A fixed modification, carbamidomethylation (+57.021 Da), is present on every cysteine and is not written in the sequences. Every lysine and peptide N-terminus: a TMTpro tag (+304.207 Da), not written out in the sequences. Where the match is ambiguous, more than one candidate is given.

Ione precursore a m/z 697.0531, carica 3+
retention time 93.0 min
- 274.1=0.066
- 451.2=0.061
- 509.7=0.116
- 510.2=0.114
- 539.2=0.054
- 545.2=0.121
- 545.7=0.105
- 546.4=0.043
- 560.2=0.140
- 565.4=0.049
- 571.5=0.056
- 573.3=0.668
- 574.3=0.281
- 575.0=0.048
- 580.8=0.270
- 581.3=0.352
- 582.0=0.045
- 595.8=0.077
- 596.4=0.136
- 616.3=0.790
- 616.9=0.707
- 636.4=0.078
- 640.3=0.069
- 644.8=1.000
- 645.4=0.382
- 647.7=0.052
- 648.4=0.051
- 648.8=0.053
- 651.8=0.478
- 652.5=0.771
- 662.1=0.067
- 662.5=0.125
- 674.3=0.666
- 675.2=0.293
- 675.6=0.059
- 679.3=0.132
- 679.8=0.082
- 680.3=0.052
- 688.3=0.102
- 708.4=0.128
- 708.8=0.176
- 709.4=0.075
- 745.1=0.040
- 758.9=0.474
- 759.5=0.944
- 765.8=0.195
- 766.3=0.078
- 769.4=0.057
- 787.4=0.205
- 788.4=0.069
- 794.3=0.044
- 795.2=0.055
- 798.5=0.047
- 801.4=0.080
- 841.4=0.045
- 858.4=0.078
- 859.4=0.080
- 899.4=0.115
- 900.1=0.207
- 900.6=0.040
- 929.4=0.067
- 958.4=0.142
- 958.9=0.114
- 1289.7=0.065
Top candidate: AIDETIAAAAALTPSDVR [0.90]
Chemical formula: C84[13C]7H154N22[15N]2O31 | Error: -0.6 ppm | Intensity explained: 42% | Cleavages seen: 9 of 17 | Protein match: Glutamate racemase (KY5_0835c, A0A291Q2V4)
Labelled peaks: 274.1: y2+, 573.3: y5+, 574.3: y5+ iso1, 581.3: b9++, 616.3: b10++, 651.8: b11++, 674.3: y6+, 675.2: y6+ iso1, 679.3: y14++, 708.8: b12++, 758.9: b13++, 769.4: y7-H2O+, 787.4: y7+, 788.4: y7+ iso1, 798.5: b14-H2O++, 801.4: y16++, 841.4: y8-NH3+, 858.4: y8+, 899.4: b16-H2O++, 958.4: b17++

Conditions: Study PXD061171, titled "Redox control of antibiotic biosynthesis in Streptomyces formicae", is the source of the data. Biological source: Streptomyces formicae. Conditions of this sample: material: whole-cell biomass; medium: SFM agar; time: 5 days growth. Proteolysis was carried out with trypsin. Precursors were fragmented using CID; instrument: Orbitrap Eclipse. Low-resolution MS/MS; allow 0.5 m/z on fragment masses.